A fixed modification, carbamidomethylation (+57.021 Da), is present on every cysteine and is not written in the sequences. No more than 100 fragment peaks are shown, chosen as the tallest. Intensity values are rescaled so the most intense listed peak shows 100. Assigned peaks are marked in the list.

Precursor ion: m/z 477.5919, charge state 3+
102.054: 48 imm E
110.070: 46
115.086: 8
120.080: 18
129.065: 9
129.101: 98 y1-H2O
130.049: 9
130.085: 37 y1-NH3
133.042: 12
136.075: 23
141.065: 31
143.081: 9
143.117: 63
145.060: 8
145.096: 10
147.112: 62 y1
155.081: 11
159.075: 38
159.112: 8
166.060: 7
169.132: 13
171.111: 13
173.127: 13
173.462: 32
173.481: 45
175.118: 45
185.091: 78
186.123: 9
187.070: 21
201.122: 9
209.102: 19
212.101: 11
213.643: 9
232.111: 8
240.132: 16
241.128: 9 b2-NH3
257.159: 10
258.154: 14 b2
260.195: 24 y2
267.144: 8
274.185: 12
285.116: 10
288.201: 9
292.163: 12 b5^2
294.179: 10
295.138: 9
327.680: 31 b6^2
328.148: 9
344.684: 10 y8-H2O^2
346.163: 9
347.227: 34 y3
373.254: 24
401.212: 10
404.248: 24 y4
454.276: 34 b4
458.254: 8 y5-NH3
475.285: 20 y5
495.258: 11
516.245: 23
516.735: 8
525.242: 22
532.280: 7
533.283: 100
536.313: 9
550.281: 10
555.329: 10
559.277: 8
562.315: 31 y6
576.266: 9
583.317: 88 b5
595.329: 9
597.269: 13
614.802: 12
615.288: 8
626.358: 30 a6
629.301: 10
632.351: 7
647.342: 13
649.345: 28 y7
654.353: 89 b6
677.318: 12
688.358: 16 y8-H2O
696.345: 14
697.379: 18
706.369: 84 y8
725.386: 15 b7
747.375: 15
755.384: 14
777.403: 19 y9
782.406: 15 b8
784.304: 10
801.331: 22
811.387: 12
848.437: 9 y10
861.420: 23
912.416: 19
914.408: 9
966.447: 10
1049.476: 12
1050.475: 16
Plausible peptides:
1. TRPVEAAGSSAGSIK (high)
Mods: none
Elemental formula: C59H103N19O22
Calculated monoisotopic mass: 1429.7525 Da
Share of listed intensity explained: 41%
Organism: Labeo rohita
Measured neutral mass: 1429.754 Da
Order not shown by the fragments: T1-R2, P3-V4
Probably co-isolated: AVAHHTDCTFIR [z=3] - b2 171.111, y1 175.118, y2 288.201, y4 536.313, y5 696.345, y7 912.416, y8 1049.476

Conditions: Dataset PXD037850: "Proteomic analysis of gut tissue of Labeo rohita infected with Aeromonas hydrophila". This one is from Labeo rohita. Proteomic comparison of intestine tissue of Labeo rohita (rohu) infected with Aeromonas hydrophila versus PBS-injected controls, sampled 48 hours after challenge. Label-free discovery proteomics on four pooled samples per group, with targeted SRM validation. Sample details: material: intestine tissue; treatment: vehicle (PBS injection); time: 48 hours post infection. The peptides result from digestion with trypsin. Tandem mass spectra were obtained on Orbitrap Fusion by means of HCD fragmentation.